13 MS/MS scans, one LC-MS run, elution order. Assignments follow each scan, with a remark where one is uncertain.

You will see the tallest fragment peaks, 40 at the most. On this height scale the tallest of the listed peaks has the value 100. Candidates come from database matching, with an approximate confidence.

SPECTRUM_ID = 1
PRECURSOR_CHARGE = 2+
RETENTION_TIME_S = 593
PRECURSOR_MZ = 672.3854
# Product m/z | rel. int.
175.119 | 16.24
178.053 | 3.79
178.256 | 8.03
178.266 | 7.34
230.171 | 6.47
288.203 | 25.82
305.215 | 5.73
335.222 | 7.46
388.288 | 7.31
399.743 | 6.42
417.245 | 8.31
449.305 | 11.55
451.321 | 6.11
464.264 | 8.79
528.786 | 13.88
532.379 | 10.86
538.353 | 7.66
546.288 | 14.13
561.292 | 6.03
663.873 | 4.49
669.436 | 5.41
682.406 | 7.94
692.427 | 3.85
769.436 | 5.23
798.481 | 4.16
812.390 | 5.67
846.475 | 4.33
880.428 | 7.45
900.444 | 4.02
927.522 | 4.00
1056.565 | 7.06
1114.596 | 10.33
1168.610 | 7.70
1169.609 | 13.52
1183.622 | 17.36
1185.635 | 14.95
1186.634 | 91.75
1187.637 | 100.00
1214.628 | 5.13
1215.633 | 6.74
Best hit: [TMTpro]-KVHEEEIR (low); alternatively K[TMTpro]VHEEEIR (very low)
Protein's organism: Mus musculus
Fragment ions for the first candidate:
175.119 → y1
288.203 → y2
417.245 → y3
546.288 → y4
812.390 → y6
532.379 → b2
669.436 → b3
798.481 → b4
399.743 → b4(2+)
927.522 → b5
464.264 → b5(2+)
1056.565 → b6
528.786 → b6(2+)
663.873 → precursor-NH3(2+)
305.215 → cleaved tag

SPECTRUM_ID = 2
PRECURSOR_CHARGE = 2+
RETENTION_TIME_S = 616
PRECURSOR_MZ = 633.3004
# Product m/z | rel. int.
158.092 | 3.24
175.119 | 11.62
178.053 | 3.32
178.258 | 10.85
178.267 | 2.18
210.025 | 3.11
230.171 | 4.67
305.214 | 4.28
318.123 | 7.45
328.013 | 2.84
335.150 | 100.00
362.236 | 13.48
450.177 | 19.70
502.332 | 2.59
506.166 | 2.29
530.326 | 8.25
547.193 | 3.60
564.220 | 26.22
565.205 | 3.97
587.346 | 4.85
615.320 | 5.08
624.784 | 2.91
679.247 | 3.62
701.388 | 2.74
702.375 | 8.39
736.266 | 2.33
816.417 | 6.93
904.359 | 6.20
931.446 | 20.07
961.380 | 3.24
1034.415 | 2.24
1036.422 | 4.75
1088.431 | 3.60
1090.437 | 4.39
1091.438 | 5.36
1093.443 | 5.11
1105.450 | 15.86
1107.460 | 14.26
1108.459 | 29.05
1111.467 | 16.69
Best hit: [TMTpro]-GPAGN[Deamidated]NDC[Carbamidomethyl]R (moderate); alternatively [TMTpro]-GPAGNN[Deamidated]DC[Carbamidomethyl]R (very low)
Protein's organism: Mus musculus
Fragment ions for the first candidate:
175.119 → y1
335.150 → y2
450.177 → y3
564.220 → y4
679.247 → y5
736.266 → y6
904.359 → y8
362.236 → b1
530.326 → b3
587.346 → b4
702.375 → b5
816.417 → b6
931.446 → b7
158.092 → y1-NH3
318.123 → y2-NH3
547.193 → y4-NH3
502.332 → a3
624.784 → precursor-NH3(2+)
305.214 → cleaved tag

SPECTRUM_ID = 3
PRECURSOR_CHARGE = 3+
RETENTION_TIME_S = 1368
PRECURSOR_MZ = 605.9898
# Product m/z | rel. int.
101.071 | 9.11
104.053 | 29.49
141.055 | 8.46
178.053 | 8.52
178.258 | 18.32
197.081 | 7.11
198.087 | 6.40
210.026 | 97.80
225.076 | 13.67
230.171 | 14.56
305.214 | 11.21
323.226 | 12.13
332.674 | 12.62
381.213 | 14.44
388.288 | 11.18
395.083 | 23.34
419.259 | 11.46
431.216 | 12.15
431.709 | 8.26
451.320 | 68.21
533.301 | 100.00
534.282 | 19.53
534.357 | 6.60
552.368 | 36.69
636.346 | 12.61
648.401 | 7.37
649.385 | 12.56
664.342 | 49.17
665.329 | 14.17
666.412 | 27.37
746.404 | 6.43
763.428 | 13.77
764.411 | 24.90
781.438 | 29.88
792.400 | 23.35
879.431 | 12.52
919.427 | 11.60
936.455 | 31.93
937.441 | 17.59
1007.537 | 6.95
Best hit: [TMTpro]-NNMQSGVN[Deamidated]NTK[TMTpro] (very high)
Protein's organism: Mus musculus
Fragment ions:
451.320 → y1
552.368 → y2
666.412 → y3
781.438 → y4
419.259 → b1
533.301 → b2
664.342 → b3
792.400 → b4
879.431 → b5
936.455 → b6
534.357 → y2-H2O
648.401 → y3-H2O
649.385 → y3-NH3
763.428 → y4-H2O
764.411 → y4-NH3
1007.537 → y7-NH3
919.427 → b6-NH3
636.346 → a3
101.071 → Imm-Q
104.053 → Imm-M
305.214 → cleaved tag

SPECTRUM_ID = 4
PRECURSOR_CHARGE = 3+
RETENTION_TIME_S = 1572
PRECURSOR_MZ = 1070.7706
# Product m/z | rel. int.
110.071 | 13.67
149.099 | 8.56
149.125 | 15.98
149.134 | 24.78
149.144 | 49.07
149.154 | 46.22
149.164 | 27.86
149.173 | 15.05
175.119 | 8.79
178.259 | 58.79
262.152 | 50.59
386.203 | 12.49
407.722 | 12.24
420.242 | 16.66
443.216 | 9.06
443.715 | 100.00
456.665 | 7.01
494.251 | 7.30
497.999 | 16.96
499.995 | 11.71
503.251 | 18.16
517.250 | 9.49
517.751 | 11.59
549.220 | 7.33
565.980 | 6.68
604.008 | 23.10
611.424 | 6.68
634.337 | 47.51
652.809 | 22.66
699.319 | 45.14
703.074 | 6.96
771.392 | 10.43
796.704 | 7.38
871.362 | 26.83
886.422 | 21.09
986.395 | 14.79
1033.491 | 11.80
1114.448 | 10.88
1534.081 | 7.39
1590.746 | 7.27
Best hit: [TMTpro]-DVDHDFVGDAC[Carbamidomethyl]DSDQDQDGDGHQDSR at M+1 (high)
Fragment ions:
175.119 → y1
262.152 → y2
699.319 → y6
871.362 → y8
986.395 → y9
1114.448 → y10
420.242 → b1
634.337 → b3
771.392 → b4
386.203 → b4(2+)
886.422 → b5
443.715 → b5(2+)
1033.491 → b6
517.250 → b6(2+)
652.809 → b9(2+)
549.220 → y10-NH3(2+)
110.071 → Imm-H
517.751 → b6(2+) isotope

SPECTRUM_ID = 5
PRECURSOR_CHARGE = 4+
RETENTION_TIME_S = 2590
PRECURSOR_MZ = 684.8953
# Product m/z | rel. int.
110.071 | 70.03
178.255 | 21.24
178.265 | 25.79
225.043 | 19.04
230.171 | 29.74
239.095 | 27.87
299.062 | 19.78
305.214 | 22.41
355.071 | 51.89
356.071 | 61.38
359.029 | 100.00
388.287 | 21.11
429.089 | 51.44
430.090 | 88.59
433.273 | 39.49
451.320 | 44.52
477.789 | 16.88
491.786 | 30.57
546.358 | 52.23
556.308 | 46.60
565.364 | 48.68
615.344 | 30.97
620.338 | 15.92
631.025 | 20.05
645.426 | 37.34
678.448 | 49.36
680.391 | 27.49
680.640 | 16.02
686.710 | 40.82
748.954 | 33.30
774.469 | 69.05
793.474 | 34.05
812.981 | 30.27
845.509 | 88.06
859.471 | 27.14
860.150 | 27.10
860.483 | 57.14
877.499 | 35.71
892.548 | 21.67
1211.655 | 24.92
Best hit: [TMTpro]-QLVEAHEQGK[TMTpro]DVDLNK[TMTpro] at M+1 (very high)
Protein's organism: Mus musculus
Fragment ions:
451.320 → y1
565.364 → y2
678.448 → y3
793.474 → y4
892.548 → y5
748.954 → y8(2+)
812.981 → y9(2+)
877.499 → y10(2+)
631.025 → y11(3+)
433.273 → b1
546.358 → b2
645.426 → b3
774.469 → b4
845.509 → b5
491.786 → b6(2+)
556.308 → b7(2+)
620.338 → b8(2+)
615.344 → b11(3+)
686.710 → b13(3+)
680.391 → precursor-NH3(4+)
110.071 → Imm-H
305.214 → cleaved tag
680.640 → precursor-NH3(4+) isotope

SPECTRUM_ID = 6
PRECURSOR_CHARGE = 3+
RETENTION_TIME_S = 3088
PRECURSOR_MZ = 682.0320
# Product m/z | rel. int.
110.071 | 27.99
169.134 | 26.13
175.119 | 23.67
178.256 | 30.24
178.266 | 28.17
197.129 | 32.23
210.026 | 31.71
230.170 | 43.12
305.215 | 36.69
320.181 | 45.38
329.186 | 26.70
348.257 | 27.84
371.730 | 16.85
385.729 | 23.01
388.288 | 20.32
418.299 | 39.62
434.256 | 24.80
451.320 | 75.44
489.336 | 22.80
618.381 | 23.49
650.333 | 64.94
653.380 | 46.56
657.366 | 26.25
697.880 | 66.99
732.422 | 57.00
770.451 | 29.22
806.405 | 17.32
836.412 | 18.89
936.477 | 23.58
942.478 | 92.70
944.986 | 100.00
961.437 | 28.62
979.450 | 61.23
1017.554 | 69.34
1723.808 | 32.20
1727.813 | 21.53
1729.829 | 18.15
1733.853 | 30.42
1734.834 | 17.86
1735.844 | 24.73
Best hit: [TMTpro]-HGGTIPVVP[Oxidation]TAEFQDR (very low); alternatively [TMTpro]-ETDWVRQEMNK[TMTpro] (very low)
Fragment ions for the first candidate:
175.119 → y1
979.450 → y8
657.366 → b4
329.186 → b4(2+)
770.451 → b5
385.729 → b5(2+)
434.256 → b6(2+)
961.437 → y8-H2O
320.181 → b4-H2O(2+)
110.071 → Imm-H
305.215 → cleaved tag

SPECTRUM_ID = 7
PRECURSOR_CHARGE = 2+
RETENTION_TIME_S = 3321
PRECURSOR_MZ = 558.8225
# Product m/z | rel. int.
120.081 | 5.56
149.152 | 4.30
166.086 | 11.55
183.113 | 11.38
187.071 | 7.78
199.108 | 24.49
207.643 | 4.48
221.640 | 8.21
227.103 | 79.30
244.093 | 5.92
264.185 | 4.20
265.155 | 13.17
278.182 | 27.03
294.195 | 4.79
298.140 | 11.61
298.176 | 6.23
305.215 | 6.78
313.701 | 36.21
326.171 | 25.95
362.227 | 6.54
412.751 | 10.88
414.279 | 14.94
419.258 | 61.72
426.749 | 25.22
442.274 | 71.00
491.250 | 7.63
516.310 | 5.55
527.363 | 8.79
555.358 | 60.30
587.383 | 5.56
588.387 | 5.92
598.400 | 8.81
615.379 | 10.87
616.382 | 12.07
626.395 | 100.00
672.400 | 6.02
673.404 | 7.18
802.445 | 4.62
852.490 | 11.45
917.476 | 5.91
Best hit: [TMTpro]-HLAPEVF (very high)
Protein's organism: Mus musculus
Peptide ends: one end was not made by the enzyme
Fragment ions:
166.086 → y1
265.155 → y2
491.250 → y4
442.274 → b1
555.358 → b2
626.395 → b3
362.227 → b4(2+)
852.490 → b5
426.749 → b5(2+)
414.279 → a1
527.363 → a2
598.400 → a3
199.108 → int. PE-CO
227.103 → int. PE
298.140 → int. APE
326.171 → int. PEV
120.081 → Imm-F
305.215 → cleaved tag

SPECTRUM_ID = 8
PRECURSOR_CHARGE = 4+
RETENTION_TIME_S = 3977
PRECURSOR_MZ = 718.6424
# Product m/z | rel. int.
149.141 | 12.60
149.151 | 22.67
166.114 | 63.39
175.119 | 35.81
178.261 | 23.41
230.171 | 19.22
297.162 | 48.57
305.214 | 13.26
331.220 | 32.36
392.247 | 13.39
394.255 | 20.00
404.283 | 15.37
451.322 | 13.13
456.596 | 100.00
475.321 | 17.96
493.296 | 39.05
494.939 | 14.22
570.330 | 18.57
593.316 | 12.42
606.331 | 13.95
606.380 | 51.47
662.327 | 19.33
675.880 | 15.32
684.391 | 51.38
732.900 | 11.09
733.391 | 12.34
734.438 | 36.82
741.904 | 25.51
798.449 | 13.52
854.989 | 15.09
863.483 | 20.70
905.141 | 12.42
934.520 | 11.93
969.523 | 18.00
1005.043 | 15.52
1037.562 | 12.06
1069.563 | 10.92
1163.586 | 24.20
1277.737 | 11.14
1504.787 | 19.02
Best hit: [TMTpro]-STLQEANDILN[Deamidated]NLK[TMTpro]DFDRR (high)
Protein's organism: Mus musculus
Fragment ions:
175.119 → y1
331.220 → y2
166.114 → y2(2+)
593.316 → y4
297.162 → y4(2+)
684.391 → y8(2+)
456.596 → y8(3+)
741.904 → y9(2+)
494.939 → y9(3+)
798.449 → y10(2+)
854.989 → y11(2+)
570.330 → y11(3+)
969.523 → y13(2+)
1005.043 → y14(2+)
1069.563 → y15(2+)
392.247 → b1
493.296 → b2
606.380 → b3
734.438 → b4
863.483 → b5
934.520 → b6
1163.586 → b8
1504.787 → b11
675.880 → y8-NH3(2+)
732.900 → y9-H2O(2+)
733.391 → y9-NH3(2+)
305.214 → cleaved tag

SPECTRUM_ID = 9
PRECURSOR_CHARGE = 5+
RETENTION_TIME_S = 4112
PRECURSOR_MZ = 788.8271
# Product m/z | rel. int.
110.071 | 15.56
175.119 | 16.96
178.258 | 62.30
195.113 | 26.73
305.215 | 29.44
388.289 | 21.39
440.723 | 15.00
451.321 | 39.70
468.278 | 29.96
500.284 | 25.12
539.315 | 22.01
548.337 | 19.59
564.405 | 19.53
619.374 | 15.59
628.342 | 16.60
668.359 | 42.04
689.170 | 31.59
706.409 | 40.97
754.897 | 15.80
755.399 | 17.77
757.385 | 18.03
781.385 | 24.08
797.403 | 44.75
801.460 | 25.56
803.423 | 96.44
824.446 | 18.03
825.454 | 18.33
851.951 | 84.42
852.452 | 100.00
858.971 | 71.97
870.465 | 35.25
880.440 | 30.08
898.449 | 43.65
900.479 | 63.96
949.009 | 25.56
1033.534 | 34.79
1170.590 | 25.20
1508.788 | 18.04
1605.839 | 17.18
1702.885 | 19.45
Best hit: [TMTpro]-YAEETLSAK[TMTpro]DPTQPPPPPLQHYLEQPVER at M+1 (very high)
Protein's organism: Mus musculus
Fragment ions:
175.119 → y1
500.284 → y4
628.342 → y5
757.385 → y6
870.465 → y7
1033.534 → y8
1170.590 → y9
1508.788 → y12
754.897 → y12(2+)
1605.839 → y13
803.423 → y13(2+)
1702.885 → y14
851.951 → y14(2+)
900.479 → y15(2+)
949.009 → y16(2+)
468.278 → b1
539.315 → b2
668.359 → b3
797.403 → b4
898.449 → b5
801.460 → b9(2+)
858.971 → b10(2+)
852.452 → y7-H2O
880.440 → b5-H2O
195.113 → int. PP
548.337 → int. K[TMTpro]D
619.374 → int. AK[TMTpro]D
706.409 → int. SAK[TMTpro]D
110.071 → Imm-H
305.215 → cleaved tag
755.399 → y12(2+) isotope

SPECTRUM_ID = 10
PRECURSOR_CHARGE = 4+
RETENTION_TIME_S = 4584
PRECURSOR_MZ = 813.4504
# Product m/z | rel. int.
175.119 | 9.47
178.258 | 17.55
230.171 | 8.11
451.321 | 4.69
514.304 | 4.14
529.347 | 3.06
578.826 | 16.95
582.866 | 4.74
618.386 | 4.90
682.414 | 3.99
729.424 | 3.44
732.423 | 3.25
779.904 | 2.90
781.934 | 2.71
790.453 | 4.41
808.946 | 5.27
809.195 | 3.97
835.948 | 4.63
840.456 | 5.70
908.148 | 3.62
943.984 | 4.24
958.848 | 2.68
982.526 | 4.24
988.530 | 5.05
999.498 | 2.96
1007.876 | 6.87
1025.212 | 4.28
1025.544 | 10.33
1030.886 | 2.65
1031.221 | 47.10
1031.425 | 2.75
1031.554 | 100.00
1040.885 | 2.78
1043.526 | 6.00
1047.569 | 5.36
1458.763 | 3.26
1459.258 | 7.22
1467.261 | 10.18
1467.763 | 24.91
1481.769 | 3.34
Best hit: [TMTpro]-ANLEK[TMTpro]AQSELSGAADEAARAEIQIR at M+1 (very high)
Protein's organism: Mus musculus
Fragment ions:
175.119 → y1
529.347 → y4
729.424 → y6
514.304 → y9(2+)
578.826 → y10(2+)
835.948 → y16(2+)
943.984 → y18(2+)
1043.526 → y20(2+)
958.848 → y24(3+)
732.423 → b4
582.866 → b5(2+)
618.386 → b6(2+)
682.414 → b7(2+)
790.453 → b9(2+)
1047.569 → b15(2+)
999.498 → y19-NH3(2+)
781.934 → b9-NH3(2+)
808.946 → precursor-NH3(4+)
809.195 → precursor-NH3(4+) isotope

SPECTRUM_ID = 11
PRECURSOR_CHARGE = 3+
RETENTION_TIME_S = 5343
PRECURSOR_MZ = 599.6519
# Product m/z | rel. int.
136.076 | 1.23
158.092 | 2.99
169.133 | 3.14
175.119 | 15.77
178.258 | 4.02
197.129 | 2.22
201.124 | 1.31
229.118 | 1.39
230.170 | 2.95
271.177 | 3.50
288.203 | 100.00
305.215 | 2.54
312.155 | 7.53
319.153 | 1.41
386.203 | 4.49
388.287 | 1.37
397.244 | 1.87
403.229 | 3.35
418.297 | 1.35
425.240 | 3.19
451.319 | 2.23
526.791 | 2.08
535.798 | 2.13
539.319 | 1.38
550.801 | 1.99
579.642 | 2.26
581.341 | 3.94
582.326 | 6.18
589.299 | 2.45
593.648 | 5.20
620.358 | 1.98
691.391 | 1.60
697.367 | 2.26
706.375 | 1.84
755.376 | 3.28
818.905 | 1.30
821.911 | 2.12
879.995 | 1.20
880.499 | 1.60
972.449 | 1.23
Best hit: [TMTpro]-ISDAVAALDPVDLR + a calcium ion in place of two protons (+37.947 Da) (site open) (low)
Fragment ions:
175.119 → y1
288.203 → y2
319.153 → y5(2+)
589.299 → y11(2+)
418.297 → b1
620.358 → b3
691.391 → b4
158.092 → y1-NH3
271.177 → y2-NH3
593.648 → precursor-H2O(3+)
169.133 → int. PV-CO
197.129 → int. PV
201.124 → int. LD-CO
229.118 → int. LD
312.155 → int. DPV
425.240 → int. LDPV
305.215 → cleaved tag

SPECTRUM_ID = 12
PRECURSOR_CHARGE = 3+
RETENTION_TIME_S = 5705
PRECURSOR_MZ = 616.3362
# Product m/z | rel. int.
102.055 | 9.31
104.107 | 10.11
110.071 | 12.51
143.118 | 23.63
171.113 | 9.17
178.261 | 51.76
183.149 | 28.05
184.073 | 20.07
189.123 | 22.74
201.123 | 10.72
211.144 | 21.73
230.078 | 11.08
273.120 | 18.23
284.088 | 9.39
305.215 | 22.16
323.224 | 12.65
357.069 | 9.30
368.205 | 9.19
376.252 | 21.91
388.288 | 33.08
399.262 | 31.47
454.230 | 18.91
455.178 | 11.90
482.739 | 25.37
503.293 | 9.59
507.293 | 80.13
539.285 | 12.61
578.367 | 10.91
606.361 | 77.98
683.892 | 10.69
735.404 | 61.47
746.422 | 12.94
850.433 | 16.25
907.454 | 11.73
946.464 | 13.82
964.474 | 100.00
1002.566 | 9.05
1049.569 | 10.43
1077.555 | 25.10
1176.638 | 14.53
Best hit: [TMTpro]-AMVEN[Deamidated]GGLVTGNPLGI (very high)
Protein's organism: Mus musculus
Fragment ions:
189.123 → y2
399.262 → y4
376.252 → b1
507.293 → b2
606.361 → b3
735.404 → b4
850.433 → b5
907.454 → b6
964.474 → b7
1077.555 → b8
1176.638 → b9
171.113 → y2-H2O
946.464 → b7-H2O
578.367 → a3
1049.569 → a8
183.149 → int. PL-CO
201.123 → int. VT
211.144 → int. PL
230.078 → int. N[Deamidated]GG
273.120 → int. TGN
102.055 → Imm-E
305.215 → cleaved tag

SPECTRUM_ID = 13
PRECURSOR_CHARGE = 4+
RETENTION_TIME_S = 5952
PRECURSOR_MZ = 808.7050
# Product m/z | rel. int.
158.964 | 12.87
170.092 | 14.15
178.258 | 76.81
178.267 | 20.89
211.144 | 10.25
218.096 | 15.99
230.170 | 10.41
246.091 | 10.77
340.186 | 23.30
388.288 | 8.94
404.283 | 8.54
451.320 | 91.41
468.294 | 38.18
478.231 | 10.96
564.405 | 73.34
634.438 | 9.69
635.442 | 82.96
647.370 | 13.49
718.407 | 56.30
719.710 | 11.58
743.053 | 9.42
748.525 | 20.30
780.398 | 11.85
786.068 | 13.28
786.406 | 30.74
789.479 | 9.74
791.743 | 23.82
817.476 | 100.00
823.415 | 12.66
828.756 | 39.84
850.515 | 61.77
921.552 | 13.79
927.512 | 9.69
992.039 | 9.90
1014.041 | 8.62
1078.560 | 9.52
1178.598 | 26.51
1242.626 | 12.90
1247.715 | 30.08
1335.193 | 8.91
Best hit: [TMTpro]-VEGGAVPLESSVLVTIEPAGTAP[Oxidation]GVIPPVR (very low)
Fragment ions:
468.294 → y4
850.515 → y8
921.552 → y9
1247.715 → y13
404.283 → b1
647.370 → b4
718.407 → b5
817.476 → b6
789.479 → a6
340.186 → int. PLE

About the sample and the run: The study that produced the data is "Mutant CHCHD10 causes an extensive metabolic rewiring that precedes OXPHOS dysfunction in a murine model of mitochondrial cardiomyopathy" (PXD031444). Sample organism: Mus musculus. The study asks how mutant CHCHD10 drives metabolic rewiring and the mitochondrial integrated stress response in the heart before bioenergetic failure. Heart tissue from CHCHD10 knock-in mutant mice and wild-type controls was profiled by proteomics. Experimental condition: material: heart. Digestion enzyme: trypsin. Which instrument and fragmentation? Orbitrap Fusion Lumos and HCD.